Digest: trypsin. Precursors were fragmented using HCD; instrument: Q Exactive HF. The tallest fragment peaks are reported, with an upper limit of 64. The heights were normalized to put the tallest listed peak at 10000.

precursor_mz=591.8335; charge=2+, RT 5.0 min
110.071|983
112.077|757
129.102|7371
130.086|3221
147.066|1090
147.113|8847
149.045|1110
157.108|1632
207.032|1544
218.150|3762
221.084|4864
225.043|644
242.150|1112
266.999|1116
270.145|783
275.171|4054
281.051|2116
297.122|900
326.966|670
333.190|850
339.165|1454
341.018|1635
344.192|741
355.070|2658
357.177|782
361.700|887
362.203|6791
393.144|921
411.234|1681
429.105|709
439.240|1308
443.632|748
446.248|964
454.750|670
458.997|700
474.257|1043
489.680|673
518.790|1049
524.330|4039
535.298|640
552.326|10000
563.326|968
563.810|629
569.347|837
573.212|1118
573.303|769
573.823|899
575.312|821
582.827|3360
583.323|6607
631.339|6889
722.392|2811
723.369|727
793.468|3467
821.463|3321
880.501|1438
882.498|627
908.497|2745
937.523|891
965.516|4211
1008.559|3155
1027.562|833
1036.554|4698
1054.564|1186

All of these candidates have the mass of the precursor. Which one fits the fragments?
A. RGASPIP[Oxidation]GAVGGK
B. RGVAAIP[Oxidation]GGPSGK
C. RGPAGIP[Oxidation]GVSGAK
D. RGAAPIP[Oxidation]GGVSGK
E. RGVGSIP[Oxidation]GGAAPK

Option C: RGPAGIP[Oxidation]GVSGAK.

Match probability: 90%
Peak labels: 129.102 y1-H2O+, 130.086 y1-NH3+, 147.113 y1+, 218.150 y2+, 242.150 internal AGI, 270.145 internal P[Oxidation]GV, 275.171 y3+, 333.190 b7++, 344.192 y4-H2O+, 357.177 internal P[Oxidation]GVS, 361.700 b8++, 362.203 y4+, 411.234 b9++, 439.240 b5+, 454.750 b10++, 474.257 b11-H2O++, 524.330 a6+, 535.298 b6-NH3+, 552.326 b6+, 582.827 prec-H2O++, 583.323 prec-NH3++, 631.339 y7+, 722.392 b8+, 793.468 a9+, 821.463 b9+, 880.501 a10+, 908.497 b10+, 937.523 a11+, 965.516 b11+, 1008.559 a12+, 1036.554 b12+